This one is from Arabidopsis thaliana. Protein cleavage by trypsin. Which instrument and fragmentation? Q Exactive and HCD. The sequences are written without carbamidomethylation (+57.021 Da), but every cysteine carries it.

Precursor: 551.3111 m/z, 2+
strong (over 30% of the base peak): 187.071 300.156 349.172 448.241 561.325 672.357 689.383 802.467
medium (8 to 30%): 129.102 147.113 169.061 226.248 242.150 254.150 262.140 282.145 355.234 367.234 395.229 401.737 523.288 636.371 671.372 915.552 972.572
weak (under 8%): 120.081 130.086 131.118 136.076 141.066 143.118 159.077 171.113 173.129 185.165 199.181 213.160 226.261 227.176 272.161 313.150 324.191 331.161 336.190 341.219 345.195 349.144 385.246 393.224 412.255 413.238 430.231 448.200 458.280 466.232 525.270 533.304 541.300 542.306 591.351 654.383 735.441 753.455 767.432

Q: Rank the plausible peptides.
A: {"EGLLQLVSDK": "99%"}

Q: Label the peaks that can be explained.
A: [(147.113, "y1+"), (262.140, "y2+"), (349.172, "y3+"), (448.241, "y4+"), (561.325, "y5+"), (689.383, "y6+"), (345.195, "y6++"), (802.467, "y7+"), (401.737, "y7++"), (915.552, "y8+"), (458.280, "y8++"), (972.572, "y9+"), (187.071, "b2+"), (300.156, "b3+"), (413.238, "b4+"), (541.300, "b5+"), (654.383, "b6+"), (753.455, "b7+"), (129.102, "y1-H2O+"), (130.086, "y1-NH3+"), (331.161, "y3-H2O+"), (430.231, "y4-H2O+"), (671.372, "y6-H2O+"), (672.357, "y6-NH3+"), (336.190, "y6-H2O++"), (393.224, "y7-NH3++"), (169.061, "b2-H2O+"), (282.145, "b3-H2O+"), (395.229, "b4-H2O+"), (523.288, "b5-H2O+"), (636.371, "b6-H2O+"), (735.441, "b7-H2O+"), (159.077, "a2+"), (272.161, "a3+"), (385.246, "a4+"), (542.306, "precursor-H2O++"), (143.118, "GL-CO internal"), (171.113, "GL internal"), (185.165, "LV-CO internal"), (199.181, "LL-CO internal"), (213.160, "LV internal"), (227.176, "LL internal"), (242.150, "LQ internal"), (341.219, "QLV internal"), (355.234, "LLQ internal"), (412.255, "GLLQ internal")]

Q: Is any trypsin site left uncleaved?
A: None.

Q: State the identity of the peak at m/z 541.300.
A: m/z 541.300 is due to b5+, that is, the first 5 residues (EGLLQ), charge 1+.